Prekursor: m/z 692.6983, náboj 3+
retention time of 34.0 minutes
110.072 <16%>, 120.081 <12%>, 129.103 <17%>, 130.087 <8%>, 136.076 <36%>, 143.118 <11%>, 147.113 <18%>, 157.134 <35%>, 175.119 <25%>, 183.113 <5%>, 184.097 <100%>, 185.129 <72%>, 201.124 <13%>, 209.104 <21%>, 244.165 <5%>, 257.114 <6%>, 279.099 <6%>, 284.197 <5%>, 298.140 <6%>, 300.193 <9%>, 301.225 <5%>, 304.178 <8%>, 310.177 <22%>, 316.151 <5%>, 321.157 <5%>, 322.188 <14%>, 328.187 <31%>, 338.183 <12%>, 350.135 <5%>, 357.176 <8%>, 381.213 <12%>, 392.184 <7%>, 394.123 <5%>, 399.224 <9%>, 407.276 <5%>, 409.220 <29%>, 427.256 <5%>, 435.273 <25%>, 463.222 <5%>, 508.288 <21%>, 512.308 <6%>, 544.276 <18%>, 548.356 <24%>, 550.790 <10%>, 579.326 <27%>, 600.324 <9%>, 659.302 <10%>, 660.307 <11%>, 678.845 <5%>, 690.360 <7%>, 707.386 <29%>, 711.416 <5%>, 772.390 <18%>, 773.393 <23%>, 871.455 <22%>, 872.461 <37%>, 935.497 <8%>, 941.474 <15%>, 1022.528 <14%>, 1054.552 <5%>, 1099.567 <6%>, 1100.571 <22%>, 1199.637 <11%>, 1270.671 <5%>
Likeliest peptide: HALIIYDDLSK(succ)QAVAYR
P(correct): 99%
Molecular formula: C94H146N24O29
Precursor error: +2.1 ppm
Bond coverage: 14 of 16
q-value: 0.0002
Measured neutral mass: 2075.073 Da
Fragment matches: 175.119 y1 +R | 338.183 y2 +Y | 409.220 y3 +A | 508.288 y4 +V | 579.326 y5 +A | 707.386 y6 +Q | 935.497 y7 +K(succ) | 1022.528 y8 +S | 209.104 b2 +HA | 322.188 b3 +L | 435.273 b4 +I | 548.356 b5 +I | 711.416 b6 +Y | 941.474 b8 +DD | 1054.552 b9 +L | 321.157 y2-17 | 690.360 y6-17 | 304.178 b3-18 | 407.276 a4 | 298.140 internal-DLS-18 | 316.151 internal-DLS | 392.184 internal-IYD | 394.123 internal-YDD | 110.072 imm(H) | 136.076 imm(Y)

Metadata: organism=Mus musculus. Conditions of this sample: strain: C57BL/6; material: brain tissue; treatment: sham (saline injection); time: 3 days after surgery; extract: succinyllysine-enriched peptides. The proteins were cleaved with trypsin. These are HCD spectra acquired on Q Exactive HF.